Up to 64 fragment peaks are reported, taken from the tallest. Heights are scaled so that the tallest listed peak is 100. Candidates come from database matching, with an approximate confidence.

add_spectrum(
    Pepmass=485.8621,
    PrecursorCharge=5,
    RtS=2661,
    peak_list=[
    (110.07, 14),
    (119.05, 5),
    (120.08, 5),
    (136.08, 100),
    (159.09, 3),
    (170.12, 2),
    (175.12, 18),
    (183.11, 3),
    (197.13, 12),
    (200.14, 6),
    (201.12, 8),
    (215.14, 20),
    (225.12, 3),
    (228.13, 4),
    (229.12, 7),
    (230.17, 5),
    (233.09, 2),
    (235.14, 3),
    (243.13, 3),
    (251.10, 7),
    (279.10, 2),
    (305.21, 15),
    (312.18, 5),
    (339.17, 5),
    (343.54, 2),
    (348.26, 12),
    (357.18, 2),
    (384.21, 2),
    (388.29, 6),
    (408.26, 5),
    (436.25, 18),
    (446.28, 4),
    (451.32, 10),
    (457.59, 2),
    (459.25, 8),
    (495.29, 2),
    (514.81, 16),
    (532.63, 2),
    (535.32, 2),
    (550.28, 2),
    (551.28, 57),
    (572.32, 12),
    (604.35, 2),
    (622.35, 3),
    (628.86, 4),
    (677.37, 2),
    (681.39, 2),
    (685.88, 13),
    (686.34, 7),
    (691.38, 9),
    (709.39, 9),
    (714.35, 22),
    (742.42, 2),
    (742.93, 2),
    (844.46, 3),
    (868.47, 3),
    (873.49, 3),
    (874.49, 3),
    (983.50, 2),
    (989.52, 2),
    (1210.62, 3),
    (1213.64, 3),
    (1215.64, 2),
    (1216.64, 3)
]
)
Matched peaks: 175.12 y1 +R, 312.18 y2 +H, 459.25 y3 +F, 446.28 y4 2+ +K[+304.2071], 514.81 y5 2+ +H, 343.54 y5 3+, 572.32 y6 2+ +D, 628.86 y7 2+ +I, 685.88 y8 2+ +N, 457.59 y8 3+, 742.42 y9 2+ +I, 495.29 y9 3+, 436.25 b1 +[+304.2071]-M, 551.28 b2 +D, 714.35 b3 +Y, 677.37 y8-NH3 2+, 408.26 a1, 200.14 internal IN-CO, 201.12 internal VE-CO, 215.14 internal EI-CO, 225.12 internal EI-H2O, 228.13 internal IN, 229.12 internal VE, 243.13 internal EI, 251.10 internal DY-CO, 279.10 internal DY, 339.17 internal EIN-H2O, 357.18 internal EIN, 110.07 H immonium, 120.08 F immonium, 136.08 Y immonium, 305.21 tag ion, 742.93 y9 2+ 13C
Sequence: [+304.2071]-MDYVEINIDHK[+304.2071]FHR (confidence 0.99)
PTMs: a TMTpro tag on the N-terminus and a TMTpro tag on K11 | Elemental formula: C97[13C]14H171N25[15N]4O29S | Precursor error: -5.3 ppm | Share of listed intensity explained: 75% | Backbone bonds with an ion: 12 of 13 | Species: Homo sapiens | Precursor neutral mass: 2424.274 Da

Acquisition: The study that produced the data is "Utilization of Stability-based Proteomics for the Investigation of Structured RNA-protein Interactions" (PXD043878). The sample derives from Homo sapiens. Recorded for this sample: strain: LNCaP; material: nuclear lysate. Proteolysis was carried out with trypsin. Recorded with HCD fragmentation (instrument: Orbitrap Exploris 480).